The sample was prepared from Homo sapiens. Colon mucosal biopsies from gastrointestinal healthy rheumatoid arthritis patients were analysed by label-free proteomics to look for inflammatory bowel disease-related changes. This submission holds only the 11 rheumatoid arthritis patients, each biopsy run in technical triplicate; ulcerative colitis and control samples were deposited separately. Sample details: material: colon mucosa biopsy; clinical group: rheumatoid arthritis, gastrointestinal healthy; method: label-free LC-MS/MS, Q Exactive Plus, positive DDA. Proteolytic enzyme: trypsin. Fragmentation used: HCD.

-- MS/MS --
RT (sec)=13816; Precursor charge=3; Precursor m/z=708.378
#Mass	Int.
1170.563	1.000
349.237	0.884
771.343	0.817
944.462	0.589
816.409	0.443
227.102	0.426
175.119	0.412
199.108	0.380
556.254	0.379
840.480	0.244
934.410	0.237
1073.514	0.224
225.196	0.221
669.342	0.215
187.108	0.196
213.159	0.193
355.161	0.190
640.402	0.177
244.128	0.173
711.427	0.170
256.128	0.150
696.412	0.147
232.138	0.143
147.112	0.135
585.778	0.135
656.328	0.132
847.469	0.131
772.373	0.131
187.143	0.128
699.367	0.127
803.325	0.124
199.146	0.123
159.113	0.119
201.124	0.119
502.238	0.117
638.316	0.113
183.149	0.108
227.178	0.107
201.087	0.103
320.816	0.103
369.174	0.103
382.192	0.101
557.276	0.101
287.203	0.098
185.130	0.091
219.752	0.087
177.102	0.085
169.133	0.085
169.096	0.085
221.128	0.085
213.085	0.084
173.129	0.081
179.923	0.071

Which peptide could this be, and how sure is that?
#1 LAKDVLAEIPEQFLSYMR | very strong, 99%

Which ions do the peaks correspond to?
y1 175.119 | b2 185.130 | PEQ internal 355.161 | y4 556.254 | y9(2+) 585.778 | b6 640.402 | y5 669.342 | b7 711.427 | y6 816.409 | b8 840.480 | y7 944.462 | y8 1073.514 | y9 1170.563

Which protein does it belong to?
Copine-8 (CPNE8, Q86YQ8), residues 523 to 540.

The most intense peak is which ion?
At m/z 1170.563 the ion is y9, which denotes the last 9 residues (PEQFLSYMR), charge 1+.

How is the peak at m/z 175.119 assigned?
What appears at m/z 175.119 is y1, namely the last residue (R), charge 1+.